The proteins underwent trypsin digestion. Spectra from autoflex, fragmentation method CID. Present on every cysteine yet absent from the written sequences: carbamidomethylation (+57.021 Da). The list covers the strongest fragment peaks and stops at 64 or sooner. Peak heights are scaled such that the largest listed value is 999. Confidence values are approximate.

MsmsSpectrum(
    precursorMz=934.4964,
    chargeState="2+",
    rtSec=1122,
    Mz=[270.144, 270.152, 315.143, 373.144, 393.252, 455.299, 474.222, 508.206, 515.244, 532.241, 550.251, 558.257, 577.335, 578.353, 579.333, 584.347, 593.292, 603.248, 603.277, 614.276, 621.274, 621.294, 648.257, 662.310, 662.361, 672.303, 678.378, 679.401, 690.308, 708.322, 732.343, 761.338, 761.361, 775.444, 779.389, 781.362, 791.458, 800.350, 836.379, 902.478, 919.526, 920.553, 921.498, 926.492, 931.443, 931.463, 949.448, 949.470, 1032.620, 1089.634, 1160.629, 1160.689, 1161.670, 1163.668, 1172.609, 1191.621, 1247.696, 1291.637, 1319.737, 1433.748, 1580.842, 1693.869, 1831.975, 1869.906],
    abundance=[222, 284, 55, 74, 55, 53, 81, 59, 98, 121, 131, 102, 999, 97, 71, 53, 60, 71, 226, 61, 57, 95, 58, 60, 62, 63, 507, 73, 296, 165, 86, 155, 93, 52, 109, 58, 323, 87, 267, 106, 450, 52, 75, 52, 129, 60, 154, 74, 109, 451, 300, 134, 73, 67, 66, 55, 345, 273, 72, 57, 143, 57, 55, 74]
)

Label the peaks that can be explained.
393.25 -> y3 +FVK, 577.34 -> y5 +PS, 678.38 -> y6 +T, 791.46 -> y7 +L, 919.53 -> y8 +Q, 1032.62 -> y9 +I, 1089.63 -> y10 +G, 1160.69 -> y11 +A, 1247.70 -> y12 +S, 1433.75 -> y14 +DA, 1580.84 -> y15 +F, 550.25 -> b5, 621.29 -> b6 +A, 708.32 -> b7 +S, 836.38 -> b9 +AG, 949.47 -> b10 +I, 1291.64 -> b13 +QLT, 270.14 -> b3-H2O, 532.24 -> b5-H2O, 603.28 -> b6-H2O, 690.31 -> b7-H2O, 761.34 -> b8-H2O, 931.44 -> b10-H2O, 1172.61 -> b12-H2O, 593.29 -> a6

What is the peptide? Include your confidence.
SSIFDASAGIQLTPSFVK, 99%

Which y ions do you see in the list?
y3, y5, y6, y7, y8, y9, y10, y11, y12, y14 and y15.